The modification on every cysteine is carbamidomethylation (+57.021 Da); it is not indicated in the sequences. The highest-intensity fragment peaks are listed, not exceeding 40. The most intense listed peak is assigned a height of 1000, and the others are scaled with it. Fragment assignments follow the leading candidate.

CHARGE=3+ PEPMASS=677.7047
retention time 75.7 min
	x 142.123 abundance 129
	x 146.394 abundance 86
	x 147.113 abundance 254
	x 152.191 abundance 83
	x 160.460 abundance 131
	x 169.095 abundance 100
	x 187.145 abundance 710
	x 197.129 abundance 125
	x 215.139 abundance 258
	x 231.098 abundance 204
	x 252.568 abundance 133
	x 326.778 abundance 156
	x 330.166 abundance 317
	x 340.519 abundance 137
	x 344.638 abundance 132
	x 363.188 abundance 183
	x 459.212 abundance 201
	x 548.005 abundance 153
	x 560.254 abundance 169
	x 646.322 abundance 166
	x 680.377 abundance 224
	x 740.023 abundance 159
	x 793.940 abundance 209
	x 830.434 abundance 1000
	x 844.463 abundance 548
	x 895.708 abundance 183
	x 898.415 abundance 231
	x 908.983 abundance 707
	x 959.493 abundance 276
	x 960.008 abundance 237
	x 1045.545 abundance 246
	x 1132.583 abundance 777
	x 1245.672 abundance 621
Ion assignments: 830.43: y_7 | 1132.58: y_10 | 187.15: a_2 | 908.98: y_16^2+ | 1245.67: y_11 | 844.46: y_15^2+ | 330.17: internal TEV | 959.49: y_17^2+ | 215.14: b_2 | 147.11: y_1 | 1045.55: y_9 | 793.94: y_14^2+ | 231.10: internal TE | 459.21: internal ETEV | 363.19: y_3 | 197.13: b_2-H2O
Top candidate: ITETEVILSSKPEQIESK - very high
Molecular formula: C88H151N21O33
Calculated mass: 2030.0783 Da
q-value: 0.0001
Source protein: Shugoshin 1 (Sgo1, Q9CXH7)
Protein positions: 256-273
Measured neutral mass: 2030.092 Da
Stretches of unproven order: E5-I7, S10-K11, P12-I15, E16-S17

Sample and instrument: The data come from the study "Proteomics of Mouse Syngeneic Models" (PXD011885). The sample originates from Mus musculus. Recorded for this sample: strain: F9; tumor type: teratocarcinoma; extract: membrane-enriched fraction. The proteins had been digested by trypsin. MS/MS on Q Exactive, fragmentation by HCD.